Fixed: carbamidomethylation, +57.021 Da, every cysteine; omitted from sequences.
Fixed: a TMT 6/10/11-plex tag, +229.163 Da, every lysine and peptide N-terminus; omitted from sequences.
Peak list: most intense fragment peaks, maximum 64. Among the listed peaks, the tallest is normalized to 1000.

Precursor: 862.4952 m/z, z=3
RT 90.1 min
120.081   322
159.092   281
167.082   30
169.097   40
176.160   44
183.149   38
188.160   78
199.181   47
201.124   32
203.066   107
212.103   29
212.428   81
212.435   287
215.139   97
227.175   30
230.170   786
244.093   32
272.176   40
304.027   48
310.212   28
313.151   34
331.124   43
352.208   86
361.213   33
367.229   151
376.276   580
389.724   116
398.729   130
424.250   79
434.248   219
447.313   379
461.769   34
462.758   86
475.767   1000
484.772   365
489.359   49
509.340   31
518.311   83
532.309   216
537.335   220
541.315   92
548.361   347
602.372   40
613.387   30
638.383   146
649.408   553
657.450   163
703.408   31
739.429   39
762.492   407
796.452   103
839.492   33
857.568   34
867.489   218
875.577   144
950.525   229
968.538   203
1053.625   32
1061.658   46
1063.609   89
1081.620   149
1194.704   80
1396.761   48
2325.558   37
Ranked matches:
  HGLTTGATLISDQWLLTTAK (firm)
Modifications: only the fixed ones
Molecular formula: C111[13C]8H195N27[15N]2O34
Calculated monoisotopic mass: 2584.4630 Da
Error: +0.3 ppm
Explained intensity: 82%
Cleavages seen: 18 of 19
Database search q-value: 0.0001
Source protein: Haptoglobin (Hp, Q61646)
Location: 124-143
Protein's organism: Mus musculus
Measured neutral mass: 2584.464 Da
Order taken from the database: S11-D12
Peak assignments: imm. W at 159.092, LI-28 internal at 199.181, IS internal at 201.124, SD internal at 203.066, LT internal at 215.139, LI internal at 227.175, whole tag at 230.170, DQ internal at 244.093, SDQ internal at 331.124, b(5)-18^2 at 361.213, b(1) at 367.229, y(1) at 376.276, b(6)-18^2 at 389.724, b(6)^2 at 398.729, b(2) at 424.250, b(7)^2 at 434.248, y(2) at 447.313, b(8)-18^2 at 475.767, b(8)^2 at 484.772, a(3) at 509.340, b(9)-18^2 at 532.309, b(3) at 537.335, b(9)^2 at 541.315, y(3) at 548.361, b(4) at 638.383, y(4) at 649.408, b(5) at 739.429, y(5) at 762.492, b(6) at 796.452, a(7) at 839.492, y(6)-18 at 857.568, b(7) at 867.489, y(6) at 875.577, b(8)-18 at 950.525, b(8) at 968.538, a(9) at 1053.625, y(7) at 1061.658, b(9)-18 at 1063.609, b(9) at 1081.620, b(10) at 1194.704, b(12) at 1396.761

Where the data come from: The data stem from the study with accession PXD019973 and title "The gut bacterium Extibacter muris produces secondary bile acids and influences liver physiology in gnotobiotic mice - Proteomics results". Organism(s): Mus musculus. Sample conditions: material: liver. Proteins were digested with trypsin. The instrument was Q Exactive HF.